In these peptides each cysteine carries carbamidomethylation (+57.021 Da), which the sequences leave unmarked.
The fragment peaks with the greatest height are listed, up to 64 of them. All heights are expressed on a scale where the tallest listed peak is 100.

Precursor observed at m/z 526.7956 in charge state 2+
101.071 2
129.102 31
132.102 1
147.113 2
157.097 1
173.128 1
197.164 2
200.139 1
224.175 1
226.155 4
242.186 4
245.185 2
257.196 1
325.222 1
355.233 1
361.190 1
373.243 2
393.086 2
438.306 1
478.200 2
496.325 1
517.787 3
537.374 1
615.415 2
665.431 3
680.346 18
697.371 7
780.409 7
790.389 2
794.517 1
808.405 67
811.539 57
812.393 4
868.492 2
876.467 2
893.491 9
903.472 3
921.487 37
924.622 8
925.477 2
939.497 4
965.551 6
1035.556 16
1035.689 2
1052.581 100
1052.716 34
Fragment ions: y_1 (132.102); y_2 (245.185); y_3 (373.243); y_7 (868.492); y_8 (965.551); b_6 (680.346); b_7 (808.405); b_8 (921.487); y_3-H2O (355.233); b_7-H2O (790.389); b_8-H2O (903.472); a_2 (157.097); a_7 (780.409); a_8 (893.491); precursor-H2O^2 (517.787); precursor (1052.581); Q immonium (101.071)
Matches: {"SPTRTHQLL": 0.99}
PTMs: none | Calculated monoisotopic mass: 1051.5774 Da | Precursor mass error: -0.8 ppm | Explained intensity: 57% | Bond coverage: 5 of 8 | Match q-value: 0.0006 | Residues whose order the peaks leave open: T3-H6

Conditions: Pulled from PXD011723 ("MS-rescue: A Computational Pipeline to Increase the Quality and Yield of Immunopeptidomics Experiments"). The sample under study is from Homo sapiens. The samples were not digested with a protease. These spectra were measured on Orbitrap Fusion Lumos.